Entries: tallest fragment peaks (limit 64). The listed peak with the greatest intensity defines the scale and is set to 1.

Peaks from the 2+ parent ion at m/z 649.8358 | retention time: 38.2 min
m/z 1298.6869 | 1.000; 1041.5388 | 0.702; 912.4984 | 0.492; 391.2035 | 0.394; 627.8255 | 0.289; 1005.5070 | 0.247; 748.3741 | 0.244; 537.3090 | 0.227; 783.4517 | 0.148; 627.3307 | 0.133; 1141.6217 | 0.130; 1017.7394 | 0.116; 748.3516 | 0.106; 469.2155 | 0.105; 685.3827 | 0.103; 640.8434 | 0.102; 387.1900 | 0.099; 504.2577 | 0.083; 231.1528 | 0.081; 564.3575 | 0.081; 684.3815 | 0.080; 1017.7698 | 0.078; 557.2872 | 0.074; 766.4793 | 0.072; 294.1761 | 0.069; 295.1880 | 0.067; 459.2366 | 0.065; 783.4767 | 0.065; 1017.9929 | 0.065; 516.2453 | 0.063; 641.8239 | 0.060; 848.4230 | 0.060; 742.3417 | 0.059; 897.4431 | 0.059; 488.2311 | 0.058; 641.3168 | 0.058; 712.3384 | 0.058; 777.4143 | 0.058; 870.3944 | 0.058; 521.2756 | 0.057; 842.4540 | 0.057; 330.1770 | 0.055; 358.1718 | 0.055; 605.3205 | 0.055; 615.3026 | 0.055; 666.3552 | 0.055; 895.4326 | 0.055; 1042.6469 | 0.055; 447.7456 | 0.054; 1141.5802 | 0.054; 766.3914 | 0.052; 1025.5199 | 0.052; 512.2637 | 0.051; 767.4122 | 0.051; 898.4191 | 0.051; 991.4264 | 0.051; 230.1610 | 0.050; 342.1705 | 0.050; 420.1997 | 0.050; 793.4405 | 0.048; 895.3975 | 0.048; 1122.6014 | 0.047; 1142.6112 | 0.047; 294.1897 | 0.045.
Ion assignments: y2 at 294.1897, y4 at 537.3090, y5 at 684.3815, y6 at 783.4517, y7 at 912.4984, y8 at 1041.5388, y8^2+ at 521.2756, b3 at 387.1900, b4 at 516.2453, b5 at 615.3026, b8 at 1005.5070, y3-H2O at 391.2035, y5-H2O at 666.3552, y7-H2O^2+ at 447.7456, y8-H2O^2+ at 512.2637, y9-H2O at 1122.6014, parent-H2O^2+ at 640.8434, parent-NH3^2+ at 641.3168, parent at 1298.6869, parent-NH3^2+ iso1 at 641.8239
Possible identities:
1) (+57.02)-TVEEVFKDFK (70%)
2) none of these (30%)
Neutral mass: 1297.657 Da

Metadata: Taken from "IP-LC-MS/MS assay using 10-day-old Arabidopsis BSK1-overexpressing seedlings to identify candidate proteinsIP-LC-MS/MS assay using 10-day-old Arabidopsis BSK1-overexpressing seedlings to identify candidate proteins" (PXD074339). Taxon: Arabidopsis thaliana. The study seeks proteins that interact with the kinase BSK1 in Arabidopsis. Sample conditions: material: seedlings; time: 10 days; extract: anti-GFP immunoprecipitation. Digestion protease: trypsin. Spectra from timsTOF Pro, fragmentation method CID.